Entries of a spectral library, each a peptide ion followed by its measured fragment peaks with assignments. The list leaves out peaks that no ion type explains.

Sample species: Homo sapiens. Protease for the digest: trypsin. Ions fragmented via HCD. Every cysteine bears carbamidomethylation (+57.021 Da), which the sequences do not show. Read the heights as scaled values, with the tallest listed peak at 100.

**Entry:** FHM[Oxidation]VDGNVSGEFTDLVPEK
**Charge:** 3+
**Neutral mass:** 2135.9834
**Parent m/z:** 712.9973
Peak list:
147.113|16 [y1]
185.165|6 [internal LV-CO]
187.072|6 [internal GE]
197.129|3 [internal VP]
199.072|3 [internal TD-H2O]
199.108|8 [internal PE-CO]
201.124|7 [internal DL-CO]
213.160|4 [internal LV]
217.082|4 [internal TD]
221.129|3 [internal FT-CO]
227.103|13 [internal PE]
229.117|4 [internal DL]
231.113|3 [internal FT-H2O]
249.124|3 [internal FT]
258.146|5 [y2-H2O]
274.103|7 [internal SGE]
276.157|7 [y2]
285.135|11 [b2]
287.100|3 [internal DGN]
330.166|4 [internal TDL]
355.200|4 [y3-H2O]
373.209|100 [y3]
409.168|4 [b7^2]
421.173|5 [internal SGEF]
432.170|8 [b3]
458.704|5 [b8^2]
472.278|11 [y4]
477.235|3 [internal FTDL]
493.712|3 [b9-NH3^2]
502.223|3 [b9^2]
585.366|5 [y5]
646.267|6 [b5]
700.392|9 [y6]
703.287|3 [b6]
753.328|8 [b7-CH4SO]
789.340|3 [a7]
800.307|3 [b7-NH3]
801.441|16 [y7]
817.333|35 [b7]
888.405|3 [a8]
916.402|14 [b8]
948.505|13 [y8]
985.418|3 [b9-H2O]
986.413|3 [b9-NH3]
1003.431|4 [b9]
1077.535|3 [y9]
1125.499|4 [b11-CH4SO]
1134.572|8 [y10]
1189.493|7 [b11]
1221.599|8 [y11]
Estimated probability: 0.90

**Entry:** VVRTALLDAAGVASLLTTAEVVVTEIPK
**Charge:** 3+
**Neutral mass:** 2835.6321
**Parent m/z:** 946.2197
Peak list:
197.129|27 [internal LT-H2O]
201.124|19 [internal SL]
211.145|12 [internal IP]
215.140|43 [internal LT]
226.156|15 [y2-H2O]
228.135|68 [internal AGV]
244.166|84 [y2]
342.206|11 [internal LLD]
357.250|89 [y3]
429.236|11 [internal VVTE]
468.286|31 [y4-H2O]
470.283|16 [b9^2]
486.296|12 [y4]
505.808|12 [b10^2]
534.317|50 [b11^2]
583.851|30 [b12^2]
587.342|29 [y5]
619.369|15 [b13^2]
653.883|31 [b14-H2O^2]
662.887|14 [b14^2]
686.413|17 [y6]
753.500|12 [b7]
785.484|24 [y7]
868.530|32 [b8]
939.582|19 [b9]
968.542|14 [b20-NH3^2]
1010.602|33 [b10]
1013.598|43 [y9]
1067.623|100 [b11]
1084.633|34 [y10]
1166.698|30 [b12]
1167.683|16 [y11-H2O]
1185.671|39 [y11]
1237.735|23 [b13]
1286.730|56 [y12]
1288.716|14 [b26-NH3^2]
1306.753|26 [b14-H2O]
1307.741|14 [b14-NH3]
1324.747|13 [b14]
1399.807|33 [y13]
1437.855|23 [b15]
1550.921|12 [b16]
Estimated probability: 0.99

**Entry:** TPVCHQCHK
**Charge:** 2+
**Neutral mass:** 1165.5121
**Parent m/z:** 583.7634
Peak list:
84.082|64 [imm(K-NH3)]
110.072|81 [imm(H)]
129.102|44 [y1-H2O]
130.087|20 [y1-NH3]
147.113|37 [y1]
171.113|39 [a2]
199.108|40 [b2]
266.160|38 [y2-H2O]
280.165|18 [b3-H2O]
284.173|89 [y2]
298.175|18 [b3]
435.180|27 [y6^2]
444.202|18 [y3]
484.712|23 [y7^2]
533.242|100 [y8^2]
572.260|17 [y4]
574.757|59 [precursor-H2O^2]
709.318|35 [y5]
852.318|15 [y6-NH3]
869.355|53 [y6]
968.411|28 [y7]
Estimated probability: 0.99

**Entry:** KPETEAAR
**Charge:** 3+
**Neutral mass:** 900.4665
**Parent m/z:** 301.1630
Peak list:
70.066|36 [imm(P)]
74.061|28 [imm(T)]
84.045|69 [imm(E-H2O)]
84.082|100 [imm(K-NH3)]
101.108|6 [a1]
102.056|74 [imm(E)]
112.088|12 [imm(R-NH3)]
158.093|16 [y1-NH3]
159.101|6 [y3^2]
175.120|64 [y1]
209.129|23 [b2-NH3]
226.156|43 [b2]
229.132|12 [y2-NH3]
246.157|59 [y2]
310.140|4 [internal PET-H2O]
317.194|67 [y3]
328.150|9 [internal PET]
337.189|14 [b3-H2O]
355.198|10 [b3]
428.226|26 [y4-H2O]
438.238|18 [b4-H2O]
446.236|7 [y4]
456.246|14 [b4]
585.287|5 [b5]
Estimated probability: 0.99

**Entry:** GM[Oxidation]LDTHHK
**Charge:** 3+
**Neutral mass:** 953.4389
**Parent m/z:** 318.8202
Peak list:
74.061|19 [y1^2]
84.082|58 [imm(K-NH3)]
86.097|100 [imm(L/I)]
88.040|4 [imm(D)]
101.108|4 [imm(K)]
110.072|44 [imm(H)]
129.103|43 [y1-H2O]
130.087|21 [y1-NH3]
141.066|12 [b2-CH4SO]
142.590|3 [y2^2]
147.113|47 [y1]
205.064|6 [b2]
211.120|2 [y3^2]
252.639|6 [y4-H2O^2]
261.643|9 [y4^2]
266.162|6 [y2-H2O]
284.172|7 [y2]
290.149|6 [a3]
297.489|4 [precursor-CH4SO^3]
297.822|4 [precursor-CH4SO^3 M+1]
310.156|4 [y5-H2O^2]
369.177|6 [b4-CH4SO]
375.701|2 [y6^2]
421.232|3 [y3]
607.286|2 [b6-CH4SO]
637.310|4 [y5]
Estimated probability: 0.99

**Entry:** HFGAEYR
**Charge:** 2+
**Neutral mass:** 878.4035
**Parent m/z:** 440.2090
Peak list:
84.045|12 [imm(E-H2O)]
101.072|6 [internal GA-CO]
102.056|10 [imm(E)]
110.072|100 [imm(H)]
112.087|4 [imm(R-NH3)]
120.081|7 [imm(F)]
129.066|4 [internal GA]
136.076|24 [imm(Y)]
158.093|5 [y1-NH3]
175.119|22 [y1]
257.140|23 [a2]
258.111|1 [internal GAE]
285.135|15 [b2]
321.156|4 [y2-NH3]
324.150|2 [b3-H2O]
338.183|16 [y2]
405.180|2 [internal FGAE]
413.192|2 [b4]
431.206|2 [precursor-H2O^2]
542.239|2 [b5]
595.285|22 [y5]
742.354|16 [y6]
Estimated probability: 0.99